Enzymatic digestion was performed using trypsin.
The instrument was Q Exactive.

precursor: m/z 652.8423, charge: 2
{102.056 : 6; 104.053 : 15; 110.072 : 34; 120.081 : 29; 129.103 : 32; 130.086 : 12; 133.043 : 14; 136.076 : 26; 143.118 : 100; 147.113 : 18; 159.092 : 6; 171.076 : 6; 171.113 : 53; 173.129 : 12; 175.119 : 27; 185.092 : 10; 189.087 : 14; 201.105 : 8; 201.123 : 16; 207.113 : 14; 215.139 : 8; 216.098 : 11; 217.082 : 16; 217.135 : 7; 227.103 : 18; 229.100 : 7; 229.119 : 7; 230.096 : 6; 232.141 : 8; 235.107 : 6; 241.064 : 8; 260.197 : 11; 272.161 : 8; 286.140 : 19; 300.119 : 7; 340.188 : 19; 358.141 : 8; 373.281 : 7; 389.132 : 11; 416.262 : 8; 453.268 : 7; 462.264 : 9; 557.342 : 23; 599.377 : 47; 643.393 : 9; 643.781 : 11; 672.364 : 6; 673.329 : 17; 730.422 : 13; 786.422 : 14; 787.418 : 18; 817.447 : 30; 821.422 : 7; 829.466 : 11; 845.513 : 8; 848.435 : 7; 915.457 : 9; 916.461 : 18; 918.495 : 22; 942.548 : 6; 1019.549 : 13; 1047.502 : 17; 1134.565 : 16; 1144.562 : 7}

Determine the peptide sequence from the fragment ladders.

The precursor at m/z 652.8423, charge 2+, has a neutral mass of 1303.670 Da.

Beginning at water plus a proton (19.018), read the y ions from the C-terminus:
y1 147.113: +128.095 = K
y2 260.197: +113.084 = L/I
y3 373.281: +113.084 = L/I
y5 599.377: +226.096 = possibly E + P (order not shown)
y6 730.422: +131.045 = M
y7 817.447: +87.025 = S
y8 918.495: +101.048 = T
y9 1019.549: +101.054 = T
y10 1134.565: +115.016 = D
Whole peptide (MH+) minus the last y ion: 170.11 = possibly A + V, or G + L/I (order not shown)

b-ion ladder, read starting at the N-terminus, from a single proton (1.007):
b2 171.113: +170.106 = possibly A + V, or G + L/I (order not shown)
b3 286.140: +115.027 = D

Partial sequence: {170.106}DTTSM{226.096}LLK. Mass does not tell L from I, so L stands for either.

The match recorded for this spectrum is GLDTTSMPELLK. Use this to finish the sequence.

The gap of 170.106 is GL, calculated 170.106.
The gap of 226.096 is PE, calculated 226.095.
Total: 1303.669 Da calculated, 1303.670 Da from the precursor.

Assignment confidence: confident
Matched peaks: 102.056 = Imm-E, 104.053 = Imm-M, 129.103 = y1-H2O, 130.086 = y1-NH3, 143.118 = a2, 147.113 = y1, 171.113 = b2, 260.197 = y2, 286.140 = b3, 340.188 = int PEL, 358.141 = int MPE, 373.281 = y3, 453.268 = int PELL, 599.377 = y5, 730.422 = y6, 817.447 = y7, 918.495 = y8, 1019.549 = y9, 1134.565 = y10